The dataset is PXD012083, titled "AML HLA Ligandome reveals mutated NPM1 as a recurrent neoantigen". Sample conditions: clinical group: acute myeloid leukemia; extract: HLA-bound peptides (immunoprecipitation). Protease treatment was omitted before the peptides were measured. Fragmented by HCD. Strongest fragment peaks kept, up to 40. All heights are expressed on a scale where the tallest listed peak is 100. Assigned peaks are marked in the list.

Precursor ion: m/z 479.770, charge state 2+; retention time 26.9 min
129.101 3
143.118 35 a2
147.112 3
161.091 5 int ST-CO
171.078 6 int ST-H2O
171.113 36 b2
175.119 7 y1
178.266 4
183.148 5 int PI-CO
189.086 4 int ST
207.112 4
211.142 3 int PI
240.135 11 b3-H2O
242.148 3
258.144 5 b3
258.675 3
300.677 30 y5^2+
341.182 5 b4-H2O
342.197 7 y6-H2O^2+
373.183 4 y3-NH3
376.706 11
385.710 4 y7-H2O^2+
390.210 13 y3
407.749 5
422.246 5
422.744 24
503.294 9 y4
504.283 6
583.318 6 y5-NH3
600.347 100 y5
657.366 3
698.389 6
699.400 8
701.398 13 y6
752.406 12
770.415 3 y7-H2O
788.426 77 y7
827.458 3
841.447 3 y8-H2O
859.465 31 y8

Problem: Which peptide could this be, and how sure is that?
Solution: VASTPISQR 0.99

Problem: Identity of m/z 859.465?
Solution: The m/z 859.465 peak is y8, meaning the last 8 residues (ASTPISQR), charge 1+.

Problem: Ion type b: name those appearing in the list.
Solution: b2 and b3.

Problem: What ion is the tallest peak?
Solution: The peak at m/z 600.347 is assigned to y5, which represents the last 5 residues (PISQR), charge 1+.